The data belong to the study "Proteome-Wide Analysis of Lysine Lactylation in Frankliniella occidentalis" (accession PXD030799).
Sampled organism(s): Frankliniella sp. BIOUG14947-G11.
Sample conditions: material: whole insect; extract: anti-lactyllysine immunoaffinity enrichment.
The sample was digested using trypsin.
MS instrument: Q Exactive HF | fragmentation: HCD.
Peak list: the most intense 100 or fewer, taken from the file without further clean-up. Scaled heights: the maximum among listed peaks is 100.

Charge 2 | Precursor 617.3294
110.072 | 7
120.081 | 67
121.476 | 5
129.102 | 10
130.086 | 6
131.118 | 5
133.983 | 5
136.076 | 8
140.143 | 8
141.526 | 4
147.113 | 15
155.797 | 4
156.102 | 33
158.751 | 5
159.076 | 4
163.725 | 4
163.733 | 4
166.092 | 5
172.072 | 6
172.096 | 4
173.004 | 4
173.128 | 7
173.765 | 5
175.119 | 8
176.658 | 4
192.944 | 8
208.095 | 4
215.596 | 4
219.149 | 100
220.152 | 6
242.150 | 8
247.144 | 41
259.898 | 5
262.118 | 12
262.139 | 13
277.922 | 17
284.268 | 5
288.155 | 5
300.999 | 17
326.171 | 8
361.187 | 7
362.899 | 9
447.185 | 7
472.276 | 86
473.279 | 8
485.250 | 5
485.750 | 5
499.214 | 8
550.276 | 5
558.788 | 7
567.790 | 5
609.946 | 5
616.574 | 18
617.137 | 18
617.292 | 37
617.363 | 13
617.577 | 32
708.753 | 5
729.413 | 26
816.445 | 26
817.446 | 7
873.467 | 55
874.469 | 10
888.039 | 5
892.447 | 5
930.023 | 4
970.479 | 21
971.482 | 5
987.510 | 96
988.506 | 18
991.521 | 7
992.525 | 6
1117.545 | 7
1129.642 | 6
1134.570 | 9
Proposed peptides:
- VFNGSGK(lac)PIDK: strong, 90%
Modifications: lactylation on K7 | Formula: C55H88N14O18 | Precursor mass error: +3.4 ppm | Explained intensity: 64% | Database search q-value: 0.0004 | Residues the ladder does not order: G6-K7, P8-I9
Marked peaks:
147.113 → y1
262.139 → y2
472.276 → y4
729.413 → y6
816.445 → y7
873.467 → y8
987.510 → y9
1134.570 → y10
567.790 → y10²⁺
247.144 → b2
361.187 → b3
129.102 → y1-H2O
130.086 → y1-NH3
970.479 → y9-NH3
485.250 → y9-H2O²⁺
485.750 → y9-NH3²⁺
1117.545 → y10-NH3
558.788 → y10-H2O²⁺
219.149 → a2
172.072 → internal NG
262.118 → internal FN
326.171 → internal PID
120.081 → immonium F
220.152 → a2 iso1
473.279 → y4 iso1
817.446 → y7 iso1
874.469 → y8 iso1
971.482 → y9-NH3 iso1
988.506 → y9 iso1